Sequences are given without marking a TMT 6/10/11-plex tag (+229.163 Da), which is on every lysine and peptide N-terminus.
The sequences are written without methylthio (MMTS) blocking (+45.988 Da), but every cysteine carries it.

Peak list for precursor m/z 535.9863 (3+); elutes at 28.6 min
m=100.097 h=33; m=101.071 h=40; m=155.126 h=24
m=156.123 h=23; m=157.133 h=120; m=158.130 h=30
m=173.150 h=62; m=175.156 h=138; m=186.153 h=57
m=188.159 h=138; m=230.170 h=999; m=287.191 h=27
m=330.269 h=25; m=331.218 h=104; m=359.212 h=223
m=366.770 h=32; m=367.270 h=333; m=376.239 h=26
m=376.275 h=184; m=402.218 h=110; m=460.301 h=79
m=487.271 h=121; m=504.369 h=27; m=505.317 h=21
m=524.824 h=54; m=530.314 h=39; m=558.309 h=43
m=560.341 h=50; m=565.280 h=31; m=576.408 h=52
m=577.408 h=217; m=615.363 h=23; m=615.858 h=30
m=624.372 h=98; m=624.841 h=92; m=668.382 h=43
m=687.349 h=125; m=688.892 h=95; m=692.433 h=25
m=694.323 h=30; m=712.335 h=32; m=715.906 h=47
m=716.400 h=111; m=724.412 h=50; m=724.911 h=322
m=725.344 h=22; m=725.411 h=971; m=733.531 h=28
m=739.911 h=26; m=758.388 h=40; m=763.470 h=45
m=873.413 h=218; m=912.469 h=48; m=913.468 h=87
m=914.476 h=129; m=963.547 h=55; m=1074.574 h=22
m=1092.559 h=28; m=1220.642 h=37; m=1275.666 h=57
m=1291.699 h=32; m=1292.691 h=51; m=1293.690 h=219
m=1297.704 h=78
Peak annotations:
  376.28 y1 +K
  733.53 y2 +K
  367.27 y2²⁺
  460.30 y4²⁺ +AD
  524.82 y5²⁺ +E
  560.34 y6²⁺ +A
  624.37 y7²⁺ +Q
  359.21 b1 +E
  487.27 b2 +Q
  558.31 b3 +A
  687.35 b4 +E
  758.39 b5 +A
  873.41 b6 +D
  615.36 y7-H2O²⁺
  615.86 y7-NH3²⁺
  331.22 a1
  530.31 prec-NH3³⁺
  101.07 imm(Q)
  230.17 intact tag
Rank 1: EQAEADKK, probability 0.99
Explained intensity: 42% | Observed mass: 1604.937 Da | Order taken from the database: none

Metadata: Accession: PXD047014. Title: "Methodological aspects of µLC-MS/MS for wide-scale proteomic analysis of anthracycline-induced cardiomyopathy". The sample material stems from Oryctolagus cuniculus. The protein sample was treated with trypsin for digestion. Fragment spectra were generated by HCD and measured on Q Exactive.